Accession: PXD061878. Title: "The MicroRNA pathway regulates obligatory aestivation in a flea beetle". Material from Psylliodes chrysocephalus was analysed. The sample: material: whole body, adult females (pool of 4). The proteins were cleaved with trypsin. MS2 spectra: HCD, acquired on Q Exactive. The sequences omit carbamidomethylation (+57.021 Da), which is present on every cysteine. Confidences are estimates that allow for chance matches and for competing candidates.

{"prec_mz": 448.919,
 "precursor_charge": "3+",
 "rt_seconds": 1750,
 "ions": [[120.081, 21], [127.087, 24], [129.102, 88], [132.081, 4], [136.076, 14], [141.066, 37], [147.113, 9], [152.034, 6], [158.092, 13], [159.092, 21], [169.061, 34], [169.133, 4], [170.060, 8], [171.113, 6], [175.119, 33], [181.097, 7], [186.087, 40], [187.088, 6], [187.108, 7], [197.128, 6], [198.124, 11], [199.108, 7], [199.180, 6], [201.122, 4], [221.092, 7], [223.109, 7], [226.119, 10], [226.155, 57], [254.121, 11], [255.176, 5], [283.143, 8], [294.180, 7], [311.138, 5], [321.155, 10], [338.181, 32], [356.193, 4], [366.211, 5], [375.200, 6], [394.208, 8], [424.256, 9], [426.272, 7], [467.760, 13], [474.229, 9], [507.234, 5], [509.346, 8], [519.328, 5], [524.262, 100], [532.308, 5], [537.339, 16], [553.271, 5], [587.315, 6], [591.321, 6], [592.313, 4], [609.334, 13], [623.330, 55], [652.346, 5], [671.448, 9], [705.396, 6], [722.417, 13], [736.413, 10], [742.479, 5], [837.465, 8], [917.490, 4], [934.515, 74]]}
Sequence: ANPKPTIVWYR
Chance of being right: 99%
Share of listed intensity explained: 64%
Source protein: non-specific serine/threonine protein kinase (PSYICH_LOCUS4557, A0A9P0CR31)
Position in protein: 568-578
Neutral mass: 1343.735 Da
Ions assigned:
mz,ion
524.262,y3
934.515,y7
226.155,int PK
623.330,y4
186.087,b2
169.061,b2-NH3
175.119,y1
338.181,y2
159.092,imm. W
537.339,int PKPTI
136.076,imm. Y
609.334,b6
722.417,b7
467.760,y7++
158.092,a2
254.121,y3-NH3++
736.413,y5
321.155,y2-NH3
424.256,int PKPT
394.208,b4-NH3
283.143,b3
837.465,y6
181.097,int PT-H2O
199.108,int PT
171.113,int PT-CO
705.396,b7-NH3
591.321,b6-H2O
507.234,y3-NH3
917.490,y7-NH3
592.313,b6-NH3